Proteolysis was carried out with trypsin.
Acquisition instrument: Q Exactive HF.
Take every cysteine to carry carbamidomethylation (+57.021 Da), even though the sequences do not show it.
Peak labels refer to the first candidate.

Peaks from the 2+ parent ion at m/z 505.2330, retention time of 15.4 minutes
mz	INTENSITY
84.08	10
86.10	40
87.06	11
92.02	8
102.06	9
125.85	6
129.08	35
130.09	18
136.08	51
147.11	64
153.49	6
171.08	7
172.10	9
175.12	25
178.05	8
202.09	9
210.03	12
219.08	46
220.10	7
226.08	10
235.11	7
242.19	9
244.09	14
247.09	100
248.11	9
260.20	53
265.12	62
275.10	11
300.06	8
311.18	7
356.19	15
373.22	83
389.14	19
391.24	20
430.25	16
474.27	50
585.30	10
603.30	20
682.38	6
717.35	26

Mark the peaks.
87.06 N immonium, 102.06 a1, 136.08 Y immonium, 175.12 y1, 226.08 int. NE-H2O, 244.09 int. NE, 265.12 a2, 275.10 b2-H2O, 356.19 y3-NH3, 373.22 y3, 389.14 b3-H2O, 474.27 y4, 585.30 y5-H2O, 717.35 y6

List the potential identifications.
EYNETPTR, near certain, 99%

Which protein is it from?
Endolytic murein transglycosylase (mltG, Q8CYJ8), residues 124 to 131.

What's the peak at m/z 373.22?
The ion y3 gives the peak at m/z 373.22; it corresponds to the last 3 residues (PTR), charge 1+.

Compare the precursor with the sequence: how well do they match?
The error is +0.2 ppm, given a calculated m/z of 505.2329.